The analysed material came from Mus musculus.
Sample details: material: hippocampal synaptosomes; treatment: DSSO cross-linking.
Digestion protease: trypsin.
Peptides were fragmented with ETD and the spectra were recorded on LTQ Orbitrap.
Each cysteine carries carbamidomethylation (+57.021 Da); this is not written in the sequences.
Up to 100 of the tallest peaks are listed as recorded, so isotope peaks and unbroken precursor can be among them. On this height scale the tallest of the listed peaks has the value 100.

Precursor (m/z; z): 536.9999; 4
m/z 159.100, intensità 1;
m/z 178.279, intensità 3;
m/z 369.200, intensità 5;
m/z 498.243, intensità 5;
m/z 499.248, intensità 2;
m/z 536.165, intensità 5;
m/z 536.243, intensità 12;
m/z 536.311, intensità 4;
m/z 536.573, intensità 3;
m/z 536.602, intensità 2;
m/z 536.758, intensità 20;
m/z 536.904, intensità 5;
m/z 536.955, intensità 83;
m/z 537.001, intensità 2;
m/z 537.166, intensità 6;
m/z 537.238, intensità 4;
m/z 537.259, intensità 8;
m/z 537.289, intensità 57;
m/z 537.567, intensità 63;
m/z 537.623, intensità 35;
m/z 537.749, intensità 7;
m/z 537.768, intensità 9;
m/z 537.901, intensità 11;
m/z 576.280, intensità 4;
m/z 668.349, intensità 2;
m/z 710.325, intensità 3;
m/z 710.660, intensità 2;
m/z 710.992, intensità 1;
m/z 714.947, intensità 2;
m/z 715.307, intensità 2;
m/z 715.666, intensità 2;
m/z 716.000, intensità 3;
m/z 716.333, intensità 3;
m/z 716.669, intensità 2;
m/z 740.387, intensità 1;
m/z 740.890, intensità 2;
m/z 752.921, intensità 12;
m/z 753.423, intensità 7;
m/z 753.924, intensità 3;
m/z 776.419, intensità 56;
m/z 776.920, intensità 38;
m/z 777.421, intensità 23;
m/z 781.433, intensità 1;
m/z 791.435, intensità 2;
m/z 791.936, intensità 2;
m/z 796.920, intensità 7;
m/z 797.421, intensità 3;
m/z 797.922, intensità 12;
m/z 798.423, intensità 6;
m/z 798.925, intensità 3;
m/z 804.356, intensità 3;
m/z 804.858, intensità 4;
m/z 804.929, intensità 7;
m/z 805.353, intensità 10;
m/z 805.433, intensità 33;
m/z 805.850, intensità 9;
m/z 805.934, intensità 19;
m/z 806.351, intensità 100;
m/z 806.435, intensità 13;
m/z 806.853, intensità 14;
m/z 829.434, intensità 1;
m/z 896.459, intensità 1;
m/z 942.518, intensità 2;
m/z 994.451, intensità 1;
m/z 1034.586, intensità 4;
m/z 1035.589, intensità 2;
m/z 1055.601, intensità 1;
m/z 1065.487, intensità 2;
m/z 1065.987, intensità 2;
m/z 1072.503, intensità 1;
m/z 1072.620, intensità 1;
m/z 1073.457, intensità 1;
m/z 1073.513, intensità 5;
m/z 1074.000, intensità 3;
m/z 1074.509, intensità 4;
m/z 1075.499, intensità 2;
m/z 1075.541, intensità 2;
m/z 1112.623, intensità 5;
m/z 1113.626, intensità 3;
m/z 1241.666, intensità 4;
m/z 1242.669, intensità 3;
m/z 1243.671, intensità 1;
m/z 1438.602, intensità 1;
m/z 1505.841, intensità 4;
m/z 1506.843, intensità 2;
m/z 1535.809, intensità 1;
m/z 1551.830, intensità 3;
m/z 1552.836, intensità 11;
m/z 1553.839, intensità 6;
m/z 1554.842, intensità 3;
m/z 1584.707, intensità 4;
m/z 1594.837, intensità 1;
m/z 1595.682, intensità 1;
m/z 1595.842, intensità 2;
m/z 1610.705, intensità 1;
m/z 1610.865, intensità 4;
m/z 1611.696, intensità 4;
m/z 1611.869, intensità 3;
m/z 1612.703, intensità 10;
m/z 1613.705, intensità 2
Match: QTSQLDSDQETEERHSVR, weak
Observed mass: 2143.970 Da
Identified fragments: 716.333 is parent+++ 2nd isotope, 716.000 is parent+++ isotope, 537.001 is parent++++, 716.669 is parent+++ 3rd isotope, 715.666 is parent+++, 896.459 is z7, 994.451 is c17++, 159.100 is z1